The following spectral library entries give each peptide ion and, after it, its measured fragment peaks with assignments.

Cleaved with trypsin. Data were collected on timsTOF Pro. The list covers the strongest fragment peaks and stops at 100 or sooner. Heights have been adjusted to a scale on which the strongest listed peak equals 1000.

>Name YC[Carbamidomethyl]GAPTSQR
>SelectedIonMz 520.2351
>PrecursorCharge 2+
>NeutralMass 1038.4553
m/z | Abundance | annotation
:--- | :--- | :---
289.098 | 30 | internal C[Carbamidomethyl]GA
290.115 | 58 | 
294.661 | 11 | y5++
296.106 | 39 | a2
307.076 | 32 | 
324.101 | 98 | b2
381.122 | 136 | b3
390.208 | 30 | y3
424.163 | 55 | a4
429.698 | 13 | y8-H2O++
438.703 | 85 | y8++
443.695 | 11 | 
452.159 | 98 | b4
491.257 | 46 | y4
502.714 | 40 | 
570.301 | 18 | y5-H2O
571.283 | 60 | y5-NH3
588.311 | 859 | y5
659.347 | 146 | y6
698.356 | 14 | y7-H2O
699.348 | 25 | y7-NH3
716.368 | 1000 | y7
876.400 | 214 | y8
How sure: 99%